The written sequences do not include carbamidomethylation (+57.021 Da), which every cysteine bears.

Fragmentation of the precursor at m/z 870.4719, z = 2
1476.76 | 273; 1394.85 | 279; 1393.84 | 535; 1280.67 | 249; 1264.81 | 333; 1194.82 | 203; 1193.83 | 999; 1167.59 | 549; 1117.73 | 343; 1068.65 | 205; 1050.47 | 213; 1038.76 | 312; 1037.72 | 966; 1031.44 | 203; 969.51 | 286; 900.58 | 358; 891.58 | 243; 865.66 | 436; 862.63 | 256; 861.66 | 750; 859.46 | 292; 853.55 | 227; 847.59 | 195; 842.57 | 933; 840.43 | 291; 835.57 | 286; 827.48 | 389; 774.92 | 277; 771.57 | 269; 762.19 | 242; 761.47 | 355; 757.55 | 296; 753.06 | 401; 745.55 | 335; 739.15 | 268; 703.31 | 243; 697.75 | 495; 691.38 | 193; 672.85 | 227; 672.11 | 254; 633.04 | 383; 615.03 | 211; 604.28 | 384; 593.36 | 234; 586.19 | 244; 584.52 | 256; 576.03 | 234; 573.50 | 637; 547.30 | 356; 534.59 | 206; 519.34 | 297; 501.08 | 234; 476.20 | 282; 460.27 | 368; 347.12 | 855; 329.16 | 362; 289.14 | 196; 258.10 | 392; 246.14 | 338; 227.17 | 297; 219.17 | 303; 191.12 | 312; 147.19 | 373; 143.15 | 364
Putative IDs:
1. SMQEAGVHEVVLLTVK, probability 99%
Elemental formula: C76H130N20O24S | Explained intensity: 62% | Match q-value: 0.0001 | Source protein: 2-dehydropantoate 2-reductase (panE, A0A1S1P5D4) | Location: 62-77 | Precursor neutral mass: 1738.929 Da | Residues the ladder does not order: S1-M2, L13-T14
Annotated peaks:
147.19: y1
191.12: a2
219.17: b2
246.14: y2
329.16: b3-18
347.12: b3 or y3
460.27: y4
476.20: b4
519.34: y9(2+) or a5
547.30: b5
573.50: y5
584.52: b11(2+)
586.19: b6-18
604.28: b6
633.04: y12(2+)
697.75: y13(2+) or b13(2+)
703.31: b7
761.47: y14(2+)
771.57: y7
840.43: b8
861.66: parent-18(2+)
900.58: y8
969.51: b9
1037.72: y9
1038.76: y9 M+1
1050.47: b10-18
1068.65: b10
1167.59: b11
1193.83: y11
1194.82: y11 M+1
1264.81: y12
1280.67: b12
1393.84: y13
1394.85: y13 M+1
1476.76: b14-18

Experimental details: organism=Methylorubrum extorquens PA1. Sample conditions: strain: PA1; material: bacterial cells. Digestion: trypsin. The instrument in this experiment was Orbitrap Fusion; ions were fragmented by HCD. The fragment scans are low resolution (about ±0.5 m/z).